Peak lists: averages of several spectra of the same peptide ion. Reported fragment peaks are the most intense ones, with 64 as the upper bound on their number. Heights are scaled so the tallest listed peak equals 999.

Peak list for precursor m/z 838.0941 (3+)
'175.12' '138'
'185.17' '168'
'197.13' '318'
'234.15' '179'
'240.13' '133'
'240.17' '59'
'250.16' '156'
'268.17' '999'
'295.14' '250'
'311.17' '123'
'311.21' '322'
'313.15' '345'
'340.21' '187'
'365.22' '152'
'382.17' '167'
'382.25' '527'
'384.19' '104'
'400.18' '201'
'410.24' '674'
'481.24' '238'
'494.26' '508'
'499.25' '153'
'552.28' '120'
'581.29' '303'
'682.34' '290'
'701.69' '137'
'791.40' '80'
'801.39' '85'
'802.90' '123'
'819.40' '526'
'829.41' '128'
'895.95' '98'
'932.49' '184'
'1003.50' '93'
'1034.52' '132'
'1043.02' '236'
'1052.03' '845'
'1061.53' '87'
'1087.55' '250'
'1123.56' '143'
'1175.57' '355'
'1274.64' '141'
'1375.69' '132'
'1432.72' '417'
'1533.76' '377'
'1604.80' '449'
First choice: APVAAPSQSVATGTVNEIHTSPYSK, probability 99%
Modifications: none; Cleavages seen: 18 of 24; Residues whose order the peaks leave open: A1-V3, S7-Q8, S9-V10, P22-Y23, S24-K25
Peak identities: {"int. PV": 197.13, "y(2)": 234.15, "int. AAP": 240.13, "a(3)": 240.17, "b(3)-H2O": 250.16, "b(3)": 268.17, "int. PSQ-H2O": 295.14, "int. PSQ": 313.15, "a(5)": 382.25, "int. APSQ": 384.19, "int. PSQS": 400.18, "b(5)": 410.24, "int. EIHT": 481.24, "y(4)": 494.26, "int. PSQSV": 499.25, "y(5)": 581.29, "y(6)": 682.34, "b(9)-H2O": 791.40, "y(7)-H2O": 801.39, "y(15)^2+": 802.90, "y(7)": 819.40, "y(17)^2+": 895.95, "y(8)": 932.49, "y(19)^2+": 1003.50, "y(20)-H2O^2+": 1043.02, "y(20)^2+": 1052.03, "y(9)": 1061.53, "y(21)^2+": 1087.55, "y(10)": 1175.57, "y(11)": 1274.64, "y(12)": 1375.69, "y(13)": 1432.72, "y(14)": 1533.76, "y(15)": 1604.80}

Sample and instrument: The sample material stems from Escherichia coli. For these spectra the fragmentation method was HCD.